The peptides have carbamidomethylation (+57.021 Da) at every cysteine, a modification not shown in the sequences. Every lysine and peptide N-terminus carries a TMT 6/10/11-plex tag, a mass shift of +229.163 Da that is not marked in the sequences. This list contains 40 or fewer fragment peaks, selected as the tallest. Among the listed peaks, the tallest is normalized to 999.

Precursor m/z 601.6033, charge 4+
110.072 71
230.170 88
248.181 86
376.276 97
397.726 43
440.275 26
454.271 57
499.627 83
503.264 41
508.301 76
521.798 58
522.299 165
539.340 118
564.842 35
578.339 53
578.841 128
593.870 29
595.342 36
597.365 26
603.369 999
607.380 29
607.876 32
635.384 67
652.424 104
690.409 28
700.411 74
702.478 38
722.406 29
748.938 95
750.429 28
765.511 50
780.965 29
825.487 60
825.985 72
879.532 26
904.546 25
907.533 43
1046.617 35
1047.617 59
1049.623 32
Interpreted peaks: immonium H = 110.072, intact tag = 230.170, y(1) = 376.276, b(5)(2+) = 397.726, b(6)(2+) = 454.271, y(12)(3+) = 499.627, y(9)(2+) = 595.342, y(11)(2+) = 700.411, y(12)(2+) = 748.938, a(6) = 879.532, b(6) = 907.533
Proposed peptide: RHEAAIPPLAVSSSRPEK (prob. 0.90)
Modified residues: only the fixed ones | Elemental formula: C100[13C]8H181N29[15N]2O30 | Calculated monoisotopic mass: 2402.3800 Da | Precursor mass error: +1.7 ppm | Explained intensity: 22% | Backbone bonds with an ion: 5 of 17 | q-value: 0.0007 | Neutral mass: 2402.384 Da | Order taken from the database: R1-A5, P8-L9, A10-E17

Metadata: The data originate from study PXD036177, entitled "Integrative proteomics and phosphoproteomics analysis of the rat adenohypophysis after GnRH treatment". The sample was taken from Rattus norvegicus. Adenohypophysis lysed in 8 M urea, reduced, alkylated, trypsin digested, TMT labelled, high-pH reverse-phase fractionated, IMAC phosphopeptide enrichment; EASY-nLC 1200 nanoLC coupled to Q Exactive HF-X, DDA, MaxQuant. The sample: material: adenohypophysis; multiplexed conditions: negative control and GnRH (gonadorelin) treated. Proteins were cut into peptides with trypsin. Which fragmentation method? HCD.